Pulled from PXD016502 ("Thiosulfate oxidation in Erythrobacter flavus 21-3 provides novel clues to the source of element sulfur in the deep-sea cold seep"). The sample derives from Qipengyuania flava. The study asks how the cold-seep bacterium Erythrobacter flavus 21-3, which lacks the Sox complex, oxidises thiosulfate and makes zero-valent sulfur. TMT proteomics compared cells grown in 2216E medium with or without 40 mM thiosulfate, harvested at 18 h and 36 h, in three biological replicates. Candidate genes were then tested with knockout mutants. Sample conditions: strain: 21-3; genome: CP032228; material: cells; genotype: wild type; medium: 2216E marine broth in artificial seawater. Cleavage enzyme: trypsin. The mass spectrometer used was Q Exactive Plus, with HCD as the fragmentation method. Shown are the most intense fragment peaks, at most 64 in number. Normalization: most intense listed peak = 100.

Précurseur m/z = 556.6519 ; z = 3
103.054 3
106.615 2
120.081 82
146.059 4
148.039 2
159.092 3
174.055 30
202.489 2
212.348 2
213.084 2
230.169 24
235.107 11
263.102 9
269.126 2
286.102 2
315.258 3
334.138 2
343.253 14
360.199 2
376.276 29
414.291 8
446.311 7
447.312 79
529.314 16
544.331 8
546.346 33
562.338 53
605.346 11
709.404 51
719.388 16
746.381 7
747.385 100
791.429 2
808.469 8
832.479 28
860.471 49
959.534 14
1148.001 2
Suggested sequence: [+229.1629]-LADW[+31.9898]LVFDAK[+229.1629]
ID confidence: very likely, 90%
Modifications: a TMT 6/10/11-plex tag on the N-terminus, dioxidation on W4 and a TMT 6/10/11-plex tag on K10 | Elemental formula: C73[13C]8H124N14[15N]2O21 | Share of listed intensity explained: 84% | Bonds covered: 9 of 9 | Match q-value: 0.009 | Protein: Glycine--tRNA ligase beta subunit (glyS, A0A3T1CIR9) | Protein positions: 367-376 | Protein's organism: Qipengyuania flava | Observed mass: 1666.934 Da | Order not fixed by the main ion series: none
Peak assignments: imm F (120.081), imm W (159.092), intact tag (230.169), int. FD-CO (235.107), int. FD (263.102), a1 (315.258), int. FDA (334.138), b1 (343.253), y1 (376.276), b2 (414.291), y2 (447.312), b3 (529.314), y3-H2O (544.331), y3 (562.338), y4 (709.404), a4 (719.388), b4 (747.385), y5 (808.469), a5 (832.479), b5 (860.471), b6 (959.534)